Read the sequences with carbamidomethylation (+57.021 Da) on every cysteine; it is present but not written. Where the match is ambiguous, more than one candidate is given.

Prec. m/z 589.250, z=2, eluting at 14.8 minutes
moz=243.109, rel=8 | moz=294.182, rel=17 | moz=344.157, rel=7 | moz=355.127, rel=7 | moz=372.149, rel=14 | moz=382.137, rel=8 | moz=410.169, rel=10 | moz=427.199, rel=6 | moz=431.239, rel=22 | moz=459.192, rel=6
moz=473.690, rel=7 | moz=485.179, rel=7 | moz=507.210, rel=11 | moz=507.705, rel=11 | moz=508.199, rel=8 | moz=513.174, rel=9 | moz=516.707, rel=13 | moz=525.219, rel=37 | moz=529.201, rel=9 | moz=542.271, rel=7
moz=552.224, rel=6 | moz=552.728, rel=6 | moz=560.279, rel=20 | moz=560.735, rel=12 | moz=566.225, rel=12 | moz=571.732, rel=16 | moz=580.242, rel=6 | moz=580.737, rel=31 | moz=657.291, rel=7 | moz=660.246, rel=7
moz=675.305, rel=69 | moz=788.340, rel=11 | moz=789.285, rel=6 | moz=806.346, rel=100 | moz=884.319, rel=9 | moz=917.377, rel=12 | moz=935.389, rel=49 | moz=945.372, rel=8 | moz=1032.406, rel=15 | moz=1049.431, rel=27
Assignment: GANEMDEHFK
Assignment confidence: 99%
Elemental formula: C49H72N14O18S | Matched intensity: 83% | Bond coverage: 8 of 9 | Residues the ladder does not order: F9-K10
Annotation: b3 (243.109), y2 (294.182), a4 (344.157), b4-NH3 (355.127), b4 (372.149), y3 (431.239), y7-H2O++ (459.192), b5-H2O (485.179), internal MDEH (513.174), y8-NH3++ (516.707), y8++ (525.219), internal DEHF (529.201), y4-H2O (542.271), y9-NH3++ (552.224), y9-NH3++ isotope (552.728), y4 (560.279), y9++ (560.735), p-H2O++ (580.242), p-NH3++ (580.737), y5-H2O (657.291), y5 (675.305), y6-H2O (788.340), y6 (806.346), b8 (884.319), y7-H2O (917.377), y7 (935.389), y8-NH3 (1032.406), y8 (1049.431)

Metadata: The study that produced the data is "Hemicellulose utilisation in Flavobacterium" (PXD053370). Sample species: Flavobacterium sp. F52. Conditions of this sample: material: whole cells; medium: minimal A medium with glucose. The peptides come from proteins digested with trypsin. Measured on Orbitrap Fusion.